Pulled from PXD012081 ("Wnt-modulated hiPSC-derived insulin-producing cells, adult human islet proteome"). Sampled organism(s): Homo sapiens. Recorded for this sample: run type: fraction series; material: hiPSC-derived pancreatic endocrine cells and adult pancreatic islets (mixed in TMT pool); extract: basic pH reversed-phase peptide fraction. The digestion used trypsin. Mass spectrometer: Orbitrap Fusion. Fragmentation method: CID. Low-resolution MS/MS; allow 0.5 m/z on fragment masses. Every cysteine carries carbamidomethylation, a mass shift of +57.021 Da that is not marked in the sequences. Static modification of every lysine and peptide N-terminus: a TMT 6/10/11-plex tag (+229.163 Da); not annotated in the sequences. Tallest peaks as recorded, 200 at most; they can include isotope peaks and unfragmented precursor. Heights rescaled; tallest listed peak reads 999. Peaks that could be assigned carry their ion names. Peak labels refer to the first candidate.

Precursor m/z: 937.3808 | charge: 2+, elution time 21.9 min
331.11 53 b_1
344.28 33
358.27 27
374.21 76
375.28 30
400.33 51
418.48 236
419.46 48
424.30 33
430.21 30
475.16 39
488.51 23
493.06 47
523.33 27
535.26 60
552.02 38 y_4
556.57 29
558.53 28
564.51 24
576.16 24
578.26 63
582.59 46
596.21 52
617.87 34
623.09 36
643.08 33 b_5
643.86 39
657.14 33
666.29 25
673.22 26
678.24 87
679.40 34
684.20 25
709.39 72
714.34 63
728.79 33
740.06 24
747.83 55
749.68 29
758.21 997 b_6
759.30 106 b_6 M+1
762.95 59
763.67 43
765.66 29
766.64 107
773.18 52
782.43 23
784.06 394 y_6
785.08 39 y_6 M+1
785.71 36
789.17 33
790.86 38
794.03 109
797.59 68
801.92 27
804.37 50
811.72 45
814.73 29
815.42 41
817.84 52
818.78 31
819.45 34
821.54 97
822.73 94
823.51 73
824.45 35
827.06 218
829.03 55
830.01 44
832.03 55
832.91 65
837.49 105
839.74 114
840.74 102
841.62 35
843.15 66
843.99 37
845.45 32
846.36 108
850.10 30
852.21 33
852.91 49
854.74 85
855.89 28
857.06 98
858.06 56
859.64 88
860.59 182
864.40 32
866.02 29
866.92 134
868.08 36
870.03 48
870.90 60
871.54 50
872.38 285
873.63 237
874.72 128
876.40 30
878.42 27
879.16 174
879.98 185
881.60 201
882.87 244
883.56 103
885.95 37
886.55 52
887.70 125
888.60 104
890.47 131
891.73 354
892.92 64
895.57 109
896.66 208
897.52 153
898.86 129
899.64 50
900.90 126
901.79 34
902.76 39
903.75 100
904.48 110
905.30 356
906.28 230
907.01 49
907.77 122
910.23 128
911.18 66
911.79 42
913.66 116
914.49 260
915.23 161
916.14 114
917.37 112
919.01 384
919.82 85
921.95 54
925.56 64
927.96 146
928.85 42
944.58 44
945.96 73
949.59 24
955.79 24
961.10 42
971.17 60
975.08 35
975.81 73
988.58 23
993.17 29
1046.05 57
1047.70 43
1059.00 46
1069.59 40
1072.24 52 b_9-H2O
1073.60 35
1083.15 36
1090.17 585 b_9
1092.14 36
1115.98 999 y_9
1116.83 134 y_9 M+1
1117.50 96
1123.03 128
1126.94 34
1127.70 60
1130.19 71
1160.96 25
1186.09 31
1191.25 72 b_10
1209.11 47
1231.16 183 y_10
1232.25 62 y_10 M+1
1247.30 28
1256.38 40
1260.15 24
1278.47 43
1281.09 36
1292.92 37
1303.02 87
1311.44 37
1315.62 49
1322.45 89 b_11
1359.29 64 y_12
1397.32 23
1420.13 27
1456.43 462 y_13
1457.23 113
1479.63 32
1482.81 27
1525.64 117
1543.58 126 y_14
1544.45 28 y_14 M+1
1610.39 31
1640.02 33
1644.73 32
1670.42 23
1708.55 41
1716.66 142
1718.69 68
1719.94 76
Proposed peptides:
1. TSPGADGCDTMCCGR, probability 0.99
PTMs: only the fixed ones | Chemical formula: C67[13C]4H117N22[15N]O28S4 | Precursor mass error: +2.4 ppm | Bonds covered: 8 of 14 | Protein match: Protein Wnt-7b (WNT7B, P56706) | Position in protein: 297-311 | Order taken from the database: G4-A5, G7-D9, C12-R15